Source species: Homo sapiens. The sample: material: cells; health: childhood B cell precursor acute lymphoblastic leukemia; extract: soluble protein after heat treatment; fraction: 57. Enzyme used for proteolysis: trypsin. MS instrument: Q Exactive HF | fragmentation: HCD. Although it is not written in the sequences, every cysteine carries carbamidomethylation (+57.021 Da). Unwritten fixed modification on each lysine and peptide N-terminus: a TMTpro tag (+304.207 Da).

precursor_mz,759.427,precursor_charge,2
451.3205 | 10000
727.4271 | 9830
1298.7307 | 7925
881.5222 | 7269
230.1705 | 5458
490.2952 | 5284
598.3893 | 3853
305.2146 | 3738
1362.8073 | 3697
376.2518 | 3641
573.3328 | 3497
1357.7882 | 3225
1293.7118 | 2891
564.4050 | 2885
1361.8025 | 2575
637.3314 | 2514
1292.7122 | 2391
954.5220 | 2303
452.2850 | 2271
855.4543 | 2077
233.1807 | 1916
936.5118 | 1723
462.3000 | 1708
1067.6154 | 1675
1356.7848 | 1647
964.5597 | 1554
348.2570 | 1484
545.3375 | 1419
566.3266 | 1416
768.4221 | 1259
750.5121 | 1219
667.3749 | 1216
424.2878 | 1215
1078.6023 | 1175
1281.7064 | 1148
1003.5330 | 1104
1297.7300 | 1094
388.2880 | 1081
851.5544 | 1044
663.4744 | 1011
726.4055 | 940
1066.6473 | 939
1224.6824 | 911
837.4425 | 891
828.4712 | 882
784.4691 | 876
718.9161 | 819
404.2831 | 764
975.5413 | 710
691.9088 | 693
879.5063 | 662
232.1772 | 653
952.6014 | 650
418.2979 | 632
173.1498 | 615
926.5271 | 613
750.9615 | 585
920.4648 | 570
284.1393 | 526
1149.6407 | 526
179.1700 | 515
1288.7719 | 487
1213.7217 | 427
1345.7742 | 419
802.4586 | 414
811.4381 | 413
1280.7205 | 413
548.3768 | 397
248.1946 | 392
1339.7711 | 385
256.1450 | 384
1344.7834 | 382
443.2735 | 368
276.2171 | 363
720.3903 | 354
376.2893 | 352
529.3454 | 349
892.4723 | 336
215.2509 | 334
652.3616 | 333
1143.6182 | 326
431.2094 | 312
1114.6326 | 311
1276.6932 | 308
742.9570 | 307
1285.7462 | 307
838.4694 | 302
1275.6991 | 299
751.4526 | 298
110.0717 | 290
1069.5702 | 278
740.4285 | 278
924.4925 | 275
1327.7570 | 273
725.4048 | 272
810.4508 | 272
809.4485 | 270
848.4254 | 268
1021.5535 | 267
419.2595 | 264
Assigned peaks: 451.3205 is y1; 727.4271 is p-64^2; 881.5222 is y4; 490.2952 is b2; 598.3893 is y2; 305.2146 is tag ion; 376.2518 is b1; 573.3328 is b3-64; 637.3314 is b3; 462.3000 is a2; 964.5597 is y5-64; 348.2570 is a1; 1078.6023 is y6-64; 1003.5330 is b6-64; 784.4691 is y3; 920.4648 is b5; 892.4723 is a5; 431.2094 is internal-PWF
Ranking:
1) ANM[Oxidation]PWFK: 99%
Calculated mass: 1516.8358 Da
Intensity explained: 41%
Peptide ends: one end was not made by the enzyme